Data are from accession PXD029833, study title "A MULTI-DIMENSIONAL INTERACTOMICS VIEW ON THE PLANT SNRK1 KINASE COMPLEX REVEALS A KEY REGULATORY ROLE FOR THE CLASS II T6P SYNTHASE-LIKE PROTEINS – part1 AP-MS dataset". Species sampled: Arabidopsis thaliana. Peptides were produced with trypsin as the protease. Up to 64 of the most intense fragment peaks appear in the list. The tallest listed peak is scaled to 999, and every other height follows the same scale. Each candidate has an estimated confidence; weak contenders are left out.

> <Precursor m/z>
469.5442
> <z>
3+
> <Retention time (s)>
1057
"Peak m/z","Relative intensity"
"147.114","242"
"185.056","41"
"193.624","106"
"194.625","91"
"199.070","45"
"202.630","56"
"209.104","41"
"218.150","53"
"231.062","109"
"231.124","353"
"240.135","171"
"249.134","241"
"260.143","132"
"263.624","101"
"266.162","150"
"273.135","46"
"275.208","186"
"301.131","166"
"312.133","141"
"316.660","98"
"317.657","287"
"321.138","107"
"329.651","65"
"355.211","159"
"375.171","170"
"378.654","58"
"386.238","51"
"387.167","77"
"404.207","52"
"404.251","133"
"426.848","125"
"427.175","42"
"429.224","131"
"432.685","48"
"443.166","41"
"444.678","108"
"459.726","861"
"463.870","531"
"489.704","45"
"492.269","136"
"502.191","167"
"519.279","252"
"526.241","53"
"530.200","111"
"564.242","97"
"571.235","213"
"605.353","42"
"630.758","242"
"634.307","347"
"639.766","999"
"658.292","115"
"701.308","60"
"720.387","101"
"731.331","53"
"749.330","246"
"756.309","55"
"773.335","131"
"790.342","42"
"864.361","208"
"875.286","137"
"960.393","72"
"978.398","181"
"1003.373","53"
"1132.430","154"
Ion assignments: 147.11: y1 | 275.21: y2 | 404.25: y3 | 202.63: y3^2 | 519.28: y4 | 260.14: y4^2 | 634.31: y5 | 317.66: y5^2 | 749.33: y6 | 375.17: y6^2 | 864.36: y7 | 432.69: y7^2 | 978.40: y8 | 489.70: y8^2 | 571.24: y9^2 | 639.77: y10^2 | 426.85: y10^3 | 266.16: b2 | 429.22: b3 | 658.29: b5 | 329.65: b5^2 | 773.34: b6 | 387.17: b6^2 | 444.68: b7^2 | 1003.37: b8 | 502.19: b8^2 | 1132.43: b9 | 630.76: b10^2 | 386.24: y3-18 | 193.62: y3-18^2 | 731.33: y6-18 | 960.39: y8-18 | 249.13: b2-17 | 526.24: b4-17 | 263.62: b4-17^2 | 321.14: b5-17^2 | 378.65: b6-17^2 | 463.87: precursor-17^3 | 231.06: internal DD | 273.14: internal HY-28 | 301.13: internal HY | 530.20: internal HYND
Candidate: KHYNDDDDEKK, secure, 99%
PTMs: none | Chemical formula: C58H87N17O24 | Explained intensity: 71% | Bonds covered: 10 of 10 | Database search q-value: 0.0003 | Order not shown by the fragments: none